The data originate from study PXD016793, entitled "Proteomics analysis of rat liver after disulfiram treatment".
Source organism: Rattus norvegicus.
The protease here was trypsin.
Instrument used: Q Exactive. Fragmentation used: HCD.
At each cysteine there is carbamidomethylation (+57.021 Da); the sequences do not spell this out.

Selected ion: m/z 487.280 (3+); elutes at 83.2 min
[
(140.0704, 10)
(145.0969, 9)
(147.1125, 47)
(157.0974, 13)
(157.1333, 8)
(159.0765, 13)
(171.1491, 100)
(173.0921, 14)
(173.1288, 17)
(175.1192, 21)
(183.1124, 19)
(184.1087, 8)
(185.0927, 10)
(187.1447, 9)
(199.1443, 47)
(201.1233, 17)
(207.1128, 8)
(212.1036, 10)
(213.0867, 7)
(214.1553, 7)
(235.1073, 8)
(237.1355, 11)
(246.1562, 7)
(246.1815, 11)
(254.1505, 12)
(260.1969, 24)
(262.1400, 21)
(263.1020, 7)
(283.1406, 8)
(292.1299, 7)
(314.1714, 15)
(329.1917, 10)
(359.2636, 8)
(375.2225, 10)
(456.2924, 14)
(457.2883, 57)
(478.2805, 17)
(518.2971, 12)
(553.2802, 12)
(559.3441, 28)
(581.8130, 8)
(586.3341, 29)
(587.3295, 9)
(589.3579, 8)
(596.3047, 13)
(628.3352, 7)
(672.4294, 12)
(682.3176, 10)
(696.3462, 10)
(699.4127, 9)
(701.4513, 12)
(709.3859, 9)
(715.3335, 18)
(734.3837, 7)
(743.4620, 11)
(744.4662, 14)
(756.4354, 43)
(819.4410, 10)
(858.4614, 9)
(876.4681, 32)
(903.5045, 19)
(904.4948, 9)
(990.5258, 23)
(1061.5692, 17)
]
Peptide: VVVTASFGIEPGRK - 99%
Formula: C66H110N18O19 | Calculated mass: 1458.8195 Da | Backbone bonds with an ion: 10 of 13 | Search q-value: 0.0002
Identified fragments: 147.11 -> y1, 171.15 -> a2, 199.14 -> b2, 292.13 -> int SFG, 457.29 -> y4, 581.81 -> y11++, 586.33 -> y5, 699.41 -> y6, 756.44 -> y7, 903.50 -> y8, 990.53 -> y9, 1061.57 -> y10
Likely also present: QTALAELVK, charge 2, m/z 486.79; its peaks: 246.18 -> y2, 359.26 -> y3, 559.34 -> y5, 672.43 -> y6, 743.46 -> y7